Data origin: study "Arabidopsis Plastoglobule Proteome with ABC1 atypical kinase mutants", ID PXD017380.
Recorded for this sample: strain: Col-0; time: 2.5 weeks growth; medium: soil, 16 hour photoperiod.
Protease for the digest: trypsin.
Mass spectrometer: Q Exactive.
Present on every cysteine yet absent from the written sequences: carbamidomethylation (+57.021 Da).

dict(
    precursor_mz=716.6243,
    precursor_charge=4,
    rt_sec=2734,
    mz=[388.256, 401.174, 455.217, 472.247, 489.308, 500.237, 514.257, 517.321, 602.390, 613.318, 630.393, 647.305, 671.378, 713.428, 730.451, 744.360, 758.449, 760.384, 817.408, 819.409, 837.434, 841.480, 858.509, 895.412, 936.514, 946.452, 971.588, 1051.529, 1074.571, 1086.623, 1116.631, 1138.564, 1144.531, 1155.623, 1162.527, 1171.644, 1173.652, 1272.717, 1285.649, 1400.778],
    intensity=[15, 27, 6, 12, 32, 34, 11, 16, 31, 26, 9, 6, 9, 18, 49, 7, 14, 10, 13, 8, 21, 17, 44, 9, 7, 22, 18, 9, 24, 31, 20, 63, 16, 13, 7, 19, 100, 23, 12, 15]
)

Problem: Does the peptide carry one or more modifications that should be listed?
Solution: No reportable modification.

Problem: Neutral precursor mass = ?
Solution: 2862.468 Da = 4 × (m/z − 1.00728).

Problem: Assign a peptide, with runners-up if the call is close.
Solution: AAEEVIFGESEVTTGAVSDLQQITGLAK (0.99)

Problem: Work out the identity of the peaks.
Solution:
- 388.26: y4+
- 401.17: b4+
- 489.31: y5+
- 500.24: b5+
- 602.39: y6+
- 613.32: b6+
- 713.43: y7-NH3+
- 730.45: y7+
- 760.38: b7+
- 817.41: b8+
- 841.48: y8-NH3+
- 858.51: y8+
- 946.45: b9+
- 971.59: y9+
- 1086.62: y10+
- 1144.53: b11-H2O+
- 1155.62: y11-H2O+
- 1162.53: b11+
- 1173.65: y11+
- 1272.72: y12+
- 1400.78: y14+

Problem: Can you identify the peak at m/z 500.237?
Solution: The signal at m/z 500.237 corresponds to b5+, namely the first 5 residues (AAEEV), charge 1+.